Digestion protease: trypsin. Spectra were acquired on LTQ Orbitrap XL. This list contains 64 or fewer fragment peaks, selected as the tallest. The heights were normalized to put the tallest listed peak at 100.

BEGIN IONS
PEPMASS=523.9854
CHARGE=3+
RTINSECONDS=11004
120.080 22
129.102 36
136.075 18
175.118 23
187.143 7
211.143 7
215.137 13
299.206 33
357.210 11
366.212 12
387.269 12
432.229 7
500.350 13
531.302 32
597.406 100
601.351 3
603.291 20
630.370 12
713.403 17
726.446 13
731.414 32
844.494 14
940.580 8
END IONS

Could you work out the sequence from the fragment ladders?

The neutral mass calculated from the precursor m/z 523.9854 and charge 3+ is 1568.934 Da.

Reading the y ions from the C-terminus, with water plus a proton (19.018) as the start:
y1 175.118: +156.100 = R
y3 387.269: +212.151 = a gap that could be L/I + V
y4 500.350: +113.081 = L/I
y5 597.406: +97.056 = P
y6 726.446: +129.040 = E
y8 940.580: +214.134 = a gap that could be L/I + T
Step from the last y ion to MH+: 629.36 = a stretch that the mass alone does not identify

For the b series, read from the N-terminus and start from a proton (1.007):
b(n) 432.229: +431.222 = a stretch that the mass alone does not identify
b(n) 531.302: +99.073 = V
b(n) 630.370: +99.068 = V
b(n) 731.414: +101.044 = T
b(n) 844.494: +113.080 = L/I

Together the steps give <gap 431.222>VVTLEPL<gap 212.151>R, with each open stretch written as its mass. L = Leu or Ile.

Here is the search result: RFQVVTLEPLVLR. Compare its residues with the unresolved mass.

Gap 431.222 -> RFQ (431.228)
Gap 212.151 -> VL (212.152)
The peptide's calculated mass is 1568.940 Da.

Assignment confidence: 99%
Annotated peaks: 175.118 y1+ +R; 387.269 y3+ +VL; 500.350 y4+ +L; 597.406 y5+ +P; 299.206 y5++; 726.446 y6+ +E; 940.580 y8+ +TL; 432.229 b3+ +RFQ; 531.302 b4+ +V; 630.370 b5+ +V; 731.414 b6+ +T; 366.212 b6++; 844.494 b7+ +L; 713.403 b6-H2O+; 357.210 b6-H2O++; 187.143 internal TL-CO; 211.143 internal PL; 215.137 internal TL; 120.080 imm. F